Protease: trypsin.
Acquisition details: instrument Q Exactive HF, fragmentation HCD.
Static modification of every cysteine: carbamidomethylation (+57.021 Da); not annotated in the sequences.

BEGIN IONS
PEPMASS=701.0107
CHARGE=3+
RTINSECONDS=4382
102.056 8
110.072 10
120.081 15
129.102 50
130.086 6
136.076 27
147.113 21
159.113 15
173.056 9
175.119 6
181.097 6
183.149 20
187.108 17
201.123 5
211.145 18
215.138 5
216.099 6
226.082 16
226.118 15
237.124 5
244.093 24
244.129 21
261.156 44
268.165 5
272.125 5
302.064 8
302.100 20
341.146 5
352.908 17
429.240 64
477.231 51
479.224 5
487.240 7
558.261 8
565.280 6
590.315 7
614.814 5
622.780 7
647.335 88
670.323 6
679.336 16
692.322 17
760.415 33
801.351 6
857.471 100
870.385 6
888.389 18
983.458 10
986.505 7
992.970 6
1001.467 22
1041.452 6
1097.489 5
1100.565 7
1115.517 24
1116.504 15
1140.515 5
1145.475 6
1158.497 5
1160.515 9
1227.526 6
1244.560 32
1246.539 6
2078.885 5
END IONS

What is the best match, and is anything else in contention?
1. VSGSEHGFSLNEPLGISENK (0.99)

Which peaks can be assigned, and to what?
857.471	y8
647.335	y6
429.240	y8++
477.231	y4
129.102	y1-H2O
261.156	y2
760.415	y7
1244.560	b12
244.093	int(NE)
1115.517	b11
1001.467	b10
147.113	y1
244.129	b3
183.149	int(PL-CO)
211.145	int(PL)
888.389	b9
187.108	b2
226.082	int(NE-H2O)
159.113	a2
226.118	b3-H2O
120.081	F immonium
110.072	H immonium
983.458	b10-H2O
102.056	E immonium
558.261	b11++
622.780	b12++
590.315	y5
986.505	y9
1100.565	y10
1227.526	b12-NH3
801.351	b8
870.385	b9-H2O
992.970	y19-NH3++
130.086	y1-NH3
216.099	int(NE-CO)
201.123	int(SL)
268.165	int(PLG)
341.146	int(NEP)
1097.489	b11-H2O

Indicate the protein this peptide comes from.
E3 ubiquitin-protein ligase UPL1 (UPL1, Q8GY23), residues 1700 to 1719 (other genes whose proteins hold it: 9).